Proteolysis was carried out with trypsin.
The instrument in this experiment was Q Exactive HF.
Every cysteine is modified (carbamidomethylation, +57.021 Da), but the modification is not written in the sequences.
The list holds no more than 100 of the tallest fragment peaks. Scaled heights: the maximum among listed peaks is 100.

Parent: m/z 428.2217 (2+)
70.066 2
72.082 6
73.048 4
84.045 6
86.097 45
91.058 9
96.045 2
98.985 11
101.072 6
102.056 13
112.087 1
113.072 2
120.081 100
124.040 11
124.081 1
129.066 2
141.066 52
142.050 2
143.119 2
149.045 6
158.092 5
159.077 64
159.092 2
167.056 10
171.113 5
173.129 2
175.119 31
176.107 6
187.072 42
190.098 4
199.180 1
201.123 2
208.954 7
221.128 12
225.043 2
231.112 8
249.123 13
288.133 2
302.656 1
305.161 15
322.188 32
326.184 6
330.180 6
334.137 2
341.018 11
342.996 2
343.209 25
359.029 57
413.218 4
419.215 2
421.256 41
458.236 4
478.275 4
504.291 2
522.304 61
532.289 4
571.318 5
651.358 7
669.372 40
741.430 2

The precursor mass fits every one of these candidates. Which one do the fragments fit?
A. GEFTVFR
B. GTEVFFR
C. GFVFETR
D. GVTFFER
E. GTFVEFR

A, that is, GEFTVFR. b and y ions matched in the spectrum: 7 for A, 3 for B, 2 for C, 1 for D and 3 for E.

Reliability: 98%
What each peak is: 120.081 is Imm-F; 159.077 is a2+; 522.304 is y4+; 187.072 is b2+; 421.256 is y3+; 669.372 is y5+; 322.188 is y2+; 175.119 is y1+; 305.161 is y2-NH3+; 249.123 is int FT; 102.056 is Imm-E; 221.128 is int FT-CO; 231.112 is int FT-H2O; 651.358 is y5-H2O+; 72.082 is Imm-V; 84.045 is Imm-E-H2O; 326.184 is y5-H2O++; 158.092 is y1-NH3+; 504.291 is y4-H2O+; 419.215 is prec-H2O++; 173.129 is int TV-CO; 334.137 is b3+; 201.123 is int TV; 112.087 is Imm-R-NH3